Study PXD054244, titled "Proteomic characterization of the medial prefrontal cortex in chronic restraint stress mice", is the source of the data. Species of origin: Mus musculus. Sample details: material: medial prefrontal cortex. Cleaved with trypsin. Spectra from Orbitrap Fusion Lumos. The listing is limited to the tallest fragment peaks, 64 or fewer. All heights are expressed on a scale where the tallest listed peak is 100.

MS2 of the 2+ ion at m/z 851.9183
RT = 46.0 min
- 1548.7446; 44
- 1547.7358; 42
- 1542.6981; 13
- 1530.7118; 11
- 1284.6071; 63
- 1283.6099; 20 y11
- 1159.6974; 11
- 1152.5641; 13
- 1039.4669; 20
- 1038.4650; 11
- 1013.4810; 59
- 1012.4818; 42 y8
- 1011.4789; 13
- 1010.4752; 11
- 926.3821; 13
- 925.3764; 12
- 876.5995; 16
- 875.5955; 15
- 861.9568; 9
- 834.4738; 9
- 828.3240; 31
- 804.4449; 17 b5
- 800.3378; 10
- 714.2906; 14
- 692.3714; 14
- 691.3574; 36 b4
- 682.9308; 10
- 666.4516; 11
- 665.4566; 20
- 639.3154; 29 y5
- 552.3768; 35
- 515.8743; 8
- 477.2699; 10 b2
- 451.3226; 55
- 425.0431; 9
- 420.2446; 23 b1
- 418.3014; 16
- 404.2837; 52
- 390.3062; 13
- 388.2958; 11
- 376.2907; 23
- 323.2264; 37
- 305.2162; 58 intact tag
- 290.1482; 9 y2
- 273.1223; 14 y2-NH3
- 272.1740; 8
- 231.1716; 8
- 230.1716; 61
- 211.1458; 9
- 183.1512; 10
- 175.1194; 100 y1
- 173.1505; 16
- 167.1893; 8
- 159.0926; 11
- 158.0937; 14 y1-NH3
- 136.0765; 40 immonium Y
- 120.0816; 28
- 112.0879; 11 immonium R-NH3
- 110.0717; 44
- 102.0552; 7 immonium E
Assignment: (tmtpro)-DGVDLMESYVDR
Match probability: 99%
Modified residues: a TMTpro tag on the N-terminus; Elemental formula: C66[13C]7H116N16[15N]2O26S; Precursor error: +0.9 ppm; Share of listed intensity explained: 31%; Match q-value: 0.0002; Protein match: GATOR2 complex protein MIOS (Mios, Q8VE19); Observed mass: 1701.822 Da; Order not shown by the fragments: V3-D4, M6-E7, S8-V10